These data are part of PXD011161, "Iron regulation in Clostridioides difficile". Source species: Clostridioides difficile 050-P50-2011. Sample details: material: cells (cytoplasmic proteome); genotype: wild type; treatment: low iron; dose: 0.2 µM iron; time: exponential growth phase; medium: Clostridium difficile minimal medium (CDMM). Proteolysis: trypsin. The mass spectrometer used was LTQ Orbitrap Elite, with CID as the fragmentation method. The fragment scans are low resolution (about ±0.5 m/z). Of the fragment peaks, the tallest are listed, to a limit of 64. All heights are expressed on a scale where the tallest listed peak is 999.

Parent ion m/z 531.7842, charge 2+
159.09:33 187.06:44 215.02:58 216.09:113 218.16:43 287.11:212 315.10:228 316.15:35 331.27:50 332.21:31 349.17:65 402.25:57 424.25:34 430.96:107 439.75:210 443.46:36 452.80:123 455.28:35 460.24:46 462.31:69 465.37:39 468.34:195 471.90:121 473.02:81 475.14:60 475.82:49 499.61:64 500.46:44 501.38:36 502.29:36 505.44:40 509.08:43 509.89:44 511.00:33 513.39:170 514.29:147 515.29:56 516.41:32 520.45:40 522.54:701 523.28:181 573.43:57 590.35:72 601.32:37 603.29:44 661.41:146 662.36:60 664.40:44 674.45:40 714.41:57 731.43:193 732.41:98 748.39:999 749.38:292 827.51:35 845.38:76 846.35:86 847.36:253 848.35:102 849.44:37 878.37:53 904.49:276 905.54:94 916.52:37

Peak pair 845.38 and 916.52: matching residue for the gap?
Difference 71.14, in line with alanine (A) (residue mass 71.04).

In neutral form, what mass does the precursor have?
It comes to 1061.554 Da, via (m/z − 1.00728) × 2.

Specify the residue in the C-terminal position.
It is lysine (K).

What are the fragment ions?
b2 159.09, b3 216.09, y2 218.16, a4 287.11, b4 315.10, y3 349.17, b5 402.25, y8²⁺ 424.25, y9²⁺ 452.80, b6-H2O 455.28, y4 462.31, precursor-H2O²⁺ 522.54, y5 590.35, b7 601.32, y6 661.41, y6 iso1 662.36, b8 714.41, y7-NH3 731.43, y7-NH3 iso1 732.41, y7 748.39, y7 iso1 749.38, b9 845.38, y8 847.36, y8 iso1 848.35, y9 904.49, y9 iso1 905.54, b10 916.52

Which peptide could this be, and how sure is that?
1. SAGVSAQLMAK (confident)